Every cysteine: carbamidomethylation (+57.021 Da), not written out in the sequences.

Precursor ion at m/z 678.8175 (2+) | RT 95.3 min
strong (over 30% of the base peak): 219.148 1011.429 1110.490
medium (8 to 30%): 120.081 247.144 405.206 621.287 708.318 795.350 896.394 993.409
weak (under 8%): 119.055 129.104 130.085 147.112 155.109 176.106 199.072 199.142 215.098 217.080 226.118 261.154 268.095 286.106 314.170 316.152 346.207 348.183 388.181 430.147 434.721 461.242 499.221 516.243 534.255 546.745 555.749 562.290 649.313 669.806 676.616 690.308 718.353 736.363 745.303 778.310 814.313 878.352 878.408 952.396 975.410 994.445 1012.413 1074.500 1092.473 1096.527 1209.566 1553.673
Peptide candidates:
  FVVDTSSSEGSNK - 99%
PTMs: none; Calculated monoisotopic mass: 1355.6205 Da; Share of listed intensity explained: 90%; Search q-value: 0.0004
Peak assignments: y(11) 1110.490, y(10) 1011.429, a(2) 219.148, b(2) 247.144, y(9) 896.394, y(8) 795.350, Imm-F 120.081, y(4) 405.206, y(7) 708.318, y(6) 621.287, y(10)-H2O 993.409, y(5) 534.255, y(11)-H2O 1092.473, precursor-H2O²⁺ 669.806, b(3) 346.207, y(11)-H2O²⁺ 546.745, y(2) 261.154, y(5)-H2O 516.243, b(5) 562.290, b(4) 461.242, y(11)²⁺ 555.749, y(12) 1209.566, y(1)-H2O 129.104, int VVD 314.170, y(3) 348.183, y(4)-NH3 388.181, b(6) 649.313, int VDT 316.152, y(7)-H2O 690.308, int DT-H2O 199.072, int VV 199.142, int DT 217.080, b(7) 736.363, b(7)-H2O 718.353, y(1)-NH3 130.085, y(1) 147.112, y(8)-NH3 778.310

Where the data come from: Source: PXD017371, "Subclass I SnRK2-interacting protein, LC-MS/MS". The sample was prepared from Arabidopsis thaliana. Recorded for this sample: material: seedlings, GFP immunoprecipitate; extract: anti-GFP co-immunoprecipitation. Digestion protease: trypsin. Note that the instrument was TripleTOF 5600.